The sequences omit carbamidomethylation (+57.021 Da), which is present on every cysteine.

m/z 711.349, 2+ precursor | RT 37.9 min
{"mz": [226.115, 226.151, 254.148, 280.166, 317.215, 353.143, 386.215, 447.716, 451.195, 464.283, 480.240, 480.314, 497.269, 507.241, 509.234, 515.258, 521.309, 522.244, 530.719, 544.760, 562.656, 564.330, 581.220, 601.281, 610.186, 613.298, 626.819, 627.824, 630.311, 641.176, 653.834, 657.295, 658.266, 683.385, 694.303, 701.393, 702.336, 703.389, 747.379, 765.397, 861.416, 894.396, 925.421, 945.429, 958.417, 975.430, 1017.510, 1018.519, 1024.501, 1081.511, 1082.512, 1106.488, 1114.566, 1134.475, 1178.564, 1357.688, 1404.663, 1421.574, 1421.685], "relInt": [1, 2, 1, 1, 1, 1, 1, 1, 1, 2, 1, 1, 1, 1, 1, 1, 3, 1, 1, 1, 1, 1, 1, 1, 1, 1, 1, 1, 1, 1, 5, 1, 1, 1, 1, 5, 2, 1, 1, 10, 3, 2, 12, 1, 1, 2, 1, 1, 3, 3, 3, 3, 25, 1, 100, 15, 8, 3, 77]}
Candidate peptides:
1. DKPGVCPM(ox)GFLGK - firm, 99%
Share of listed intensity explained: 79%
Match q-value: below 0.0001
Precursor neutral mass: 1420.683 Da
Stretches of unproven order: P7-M8, L11-K13
Fragment ions:
226.115 → b2-H2O
254.148 → int(PGV)
317.215 → y3
451.195 → b8^2
464.283 → y4
480.240 → b5-NH3
497.269 → b5
521.309 → y5
601.281 → b11-NH3^2
653.834 → y12^2
657.295 → b6
658.266 → int(PGVCPM(ox))
701.393 → y7-CH4SO
702.336 → p-H2O^2
765.397 → y7
925.421 → y8
958.417 → b9
1017.510 → y10-CH4SO
1018.519 → y10-CH4SO M+1
1024.501 → y9
1081.511 → y10
1082.512 → y10 M+1
1114.566 → y11-CH4SO
1178.564 → y11
1421.685 → p

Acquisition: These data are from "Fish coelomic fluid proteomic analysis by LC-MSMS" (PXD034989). Cleaved with trypsin. These spectra were measured on timsTOF Pro.